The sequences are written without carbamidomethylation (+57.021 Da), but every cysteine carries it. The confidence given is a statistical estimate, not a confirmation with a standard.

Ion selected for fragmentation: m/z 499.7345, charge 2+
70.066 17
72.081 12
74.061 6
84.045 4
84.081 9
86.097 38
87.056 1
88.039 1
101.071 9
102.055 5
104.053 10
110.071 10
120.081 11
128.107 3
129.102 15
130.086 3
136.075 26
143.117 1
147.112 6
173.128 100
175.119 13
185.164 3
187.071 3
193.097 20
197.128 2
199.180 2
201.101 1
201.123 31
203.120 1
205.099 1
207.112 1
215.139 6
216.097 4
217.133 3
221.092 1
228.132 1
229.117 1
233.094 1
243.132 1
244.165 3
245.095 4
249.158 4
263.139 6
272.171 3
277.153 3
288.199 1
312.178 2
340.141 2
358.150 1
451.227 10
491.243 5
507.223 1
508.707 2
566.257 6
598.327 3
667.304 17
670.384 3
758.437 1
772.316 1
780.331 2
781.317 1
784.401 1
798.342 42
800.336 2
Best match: TVMTDFER, 99%
Formula: C42H67N11O15S
Mass error: +0.6 ppm
Bond coverage: 5 of 7
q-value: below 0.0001
Measured neutral mass: 997.454 Da
Order not fixed by the main ion series: T1-V2, F6-E7
Peak identities: y1 = 175.119; y3 = 451.227; y4 = 566.257; y5 = 667.304; y6 = 798.342; b2 = 201.123; y6-H2O = 780.331; y6-NH3 = 781.317; a1 = 74.061; a2 = 173.128; internal MT-CO = 205.099; internal MT = 233.094; Imm-V = 72.081; Imm-E-H2O = 84.045; Imm-D = 88.039; Imm-E = 102.055; Imm-M = 104.053; Imm-F = 120.081

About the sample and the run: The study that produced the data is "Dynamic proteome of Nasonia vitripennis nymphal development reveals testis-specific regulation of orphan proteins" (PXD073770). The sample analysed here came from Nasonia vitripennis. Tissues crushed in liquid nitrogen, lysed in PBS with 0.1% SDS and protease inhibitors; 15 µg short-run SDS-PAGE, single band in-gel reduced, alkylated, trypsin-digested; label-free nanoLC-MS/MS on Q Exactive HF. Digestion of the proteins employed trypsin. Recorded on Q Exactive HF.